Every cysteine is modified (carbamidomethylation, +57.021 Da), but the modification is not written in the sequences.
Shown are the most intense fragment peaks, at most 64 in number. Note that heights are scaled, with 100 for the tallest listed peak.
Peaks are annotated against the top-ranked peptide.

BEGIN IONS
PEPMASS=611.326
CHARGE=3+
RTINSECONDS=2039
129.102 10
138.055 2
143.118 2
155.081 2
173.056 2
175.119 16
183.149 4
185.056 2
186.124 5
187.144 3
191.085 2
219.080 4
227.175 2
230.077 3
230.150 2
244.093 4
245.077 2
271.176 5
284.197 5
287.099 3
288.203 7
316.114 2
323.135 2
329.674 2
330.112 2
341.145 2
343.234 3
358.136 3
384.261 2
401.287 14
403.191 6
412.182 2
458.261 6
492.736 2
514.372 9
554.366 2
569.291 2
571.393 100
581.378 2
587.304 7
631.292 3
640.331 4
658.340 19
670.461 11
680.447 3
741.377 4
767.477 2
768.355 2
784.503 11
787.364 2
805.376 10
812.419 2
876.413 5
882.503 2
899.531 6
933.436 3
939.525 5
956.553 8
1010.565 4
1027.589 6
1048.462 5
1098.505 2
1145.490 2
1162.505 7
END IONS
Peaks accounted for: internal-GD at 173.06; y1 at 175.12; internal-AM[+15.9949]-CO at 191.09; internal-AM[+15.9949] at 219.08; internal-LL at 227.18; internal-DN at 230.08; b2 at 230.15; internal-AGD at 244.09; internal-DE at 245.08; y2-NH3 at 271.18; internal-GLL at 284.20; internal-GDN at 287.10; y2 at 288.20; internal-DEA at 316.11; b6++ at 329.67; b3 at 343.23; internal-AGDN at 358.14; y3-NH3 at 384.26; y3 at 401.29; b7++ at 403.19; b4 at 458.26; y4 at 514.37; y5-NH3 at 554.37; b5-H2O at 569.29; y5 at 571.39; b5 at 587.30; b12++ at 631.29; b6-H2O at 640.33; b6 at 658.34; y6 at 670.46; b7-CH4SO at 741.38; y7-NH3 at 767.48; y7 at 784.50; b7-H2O at 787.36; b7 at 805.38; b8-CH4SO at 812.42; b8 at 876.41; y8-NH3 at 882.50; y8 at 899.53; b9 at 933.44; y9-NH3 at 939.53; y9 at 956.55; y10-NH3 at 1010.57; y10 at 1027.59; b10 at 1048.46; b11-CH4SO at 1098.51; b11 at 1162.51
Call: KTLDEAM[+15.9949]AGDNVGLLLR
P(correct): 99%
PTMs: oxidation on M7
Formula: C77H134N22O27S
Calculated monoisotopic mass: 1830.9509 Da
Explained intensity: 88%
Measured neutral mass: 1830.956 Da
Order not fixed by the main ion series: K1-T2

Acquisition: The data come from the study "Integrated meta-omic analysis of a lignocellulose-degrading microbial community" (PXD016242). Sample conditions: organism: SEM1b microbial consortium (Ruminiclostridium thermocellum, Coprothermobacter proteolyticus, Methanothermobacter thermautotrophicus and others); material: cells from culture; medium: spruce cellulose medium; time: 23 h. Digestion of the proteins employed trypsin. Spectra were acquired by HCD fragmentation; the instrument was Q Exactive.